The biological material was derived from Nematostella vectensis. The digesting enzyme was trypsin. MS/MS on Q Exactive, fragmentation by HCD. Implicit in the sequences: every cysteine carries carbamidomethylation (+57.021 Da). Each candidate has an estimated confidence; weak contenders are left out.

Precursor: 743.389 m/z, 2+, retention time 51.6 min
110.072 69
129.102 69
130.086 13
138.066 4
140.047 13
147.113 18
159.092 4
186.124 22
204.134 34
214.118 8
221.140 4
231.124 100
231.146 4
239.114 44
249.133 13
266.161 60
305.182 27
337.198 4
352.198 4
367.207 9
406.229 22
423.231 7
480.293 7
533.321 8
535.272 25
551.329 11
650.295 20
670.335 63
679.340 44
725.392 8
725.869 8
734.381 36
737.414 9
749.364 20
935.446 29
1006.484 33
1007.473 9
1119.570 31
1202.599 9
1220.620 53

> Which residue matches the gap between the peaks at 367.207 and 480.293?
The separation is 113.086, consistent with leucine or isoleucine (L/I) at residue mass 113.084.

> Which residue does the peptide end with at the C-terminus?
Lysine (K).

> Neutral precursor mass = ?
Multiplying (m/z − 1.00728) by 2 gives a neutral mass of 1484.763 Da.

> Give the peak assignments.
147.113 [y1], 204.134 [y2], 305.182 [y3], 406.229 [y4], 535.272 [y5], 650.295 [y6], 749.364 [y7], 935.446 [y8], 1006.484 [y9], 1119.570 [y10], 1220.620 [y11], 679.340 [y12++], 266.161 [b2], 367.207 [b3], 480.293 [b4], 551.329 [b5], 737.414 [b6], 670.335 [b12++], 129.102 [y1-H2O], 130.086 [y1-NH3], 186.124 [y2-H2O], 1202.599 [y11-H2O], 249.133 [b2-NH3], 533.321 [b5-H2O], 734.381 [precursor-H2O++], 239.114 [int(HT)], 352.198 [int(HTL)], 110.072 [imm. H], 159.092 [imm. W]

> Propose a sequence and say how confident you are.
KHTLAWVDETTGK, secure, 99%